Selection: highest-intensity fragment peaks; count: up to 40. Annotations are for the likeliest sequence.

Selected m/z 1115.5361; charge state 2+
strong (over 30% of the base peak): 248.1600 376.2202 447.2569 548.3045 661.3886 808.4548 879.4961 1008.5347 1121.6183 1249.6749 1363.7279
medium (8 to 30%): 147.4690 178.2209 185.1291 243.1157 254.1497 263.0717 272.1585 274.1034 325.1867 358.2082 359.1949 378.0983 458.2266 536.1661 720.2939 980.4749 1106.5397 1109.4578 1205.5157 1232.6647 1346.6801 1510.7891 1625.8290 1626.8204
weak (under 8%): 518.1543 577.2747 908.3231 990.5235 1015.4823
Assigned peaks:
185.1291 → b2
248.1600 → y2
254.1497 → b3-18
263.0717 → DM[+15.9949] internal
272.1585 → b3
274.1034 → SAD internal
325.1867 → b4-18
358.2082 → y3-18
359.1949 → y3-17
376.2202 → y3
378.0983 → DM[+15.9949]D internal
447.2569 → y4
458.2266 → b5
548.3045 → y5
661.3886 → y6
720.2939 → b7
808.4548 → y7
879.4961 → y8
990.5235 → y9-18
1008.5347 → y9
1106.5397 → prec-18(2+)
1109.4578 → b10
1121.6183 → y10
1205.5157 → b11-17
1232.6647 → y11-17
1249.6749 → y11
1346.6801 → y12-17
1363.7279 → y12
1510.7891 → y13
1625.8290 → y14
1626.8204 → y14 iso1
What it could be: {"IASADM[+15.9949]DFNQLEAFLTAQTK": "confident, 99%"}
Chemical formula: C97H152N24O34S
Monoisotopic mass: 2229.0623 Da
Precursor error: -2.1 ppm
Share of listed intensity explained: 89%
Termini: one end was not made by the enzyme
Order not shown by the fragments: I1-A2, A4-D5, T19-K20

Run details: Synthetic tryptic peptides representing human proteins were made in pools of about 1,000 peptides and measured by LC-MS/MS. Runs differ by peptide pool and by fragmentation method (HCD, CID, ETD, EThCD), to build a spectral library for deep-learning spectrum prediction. Recorded with HCD fragmentation (instrument: Orbitrap Fusion ETD). The peptides are synthetic standards.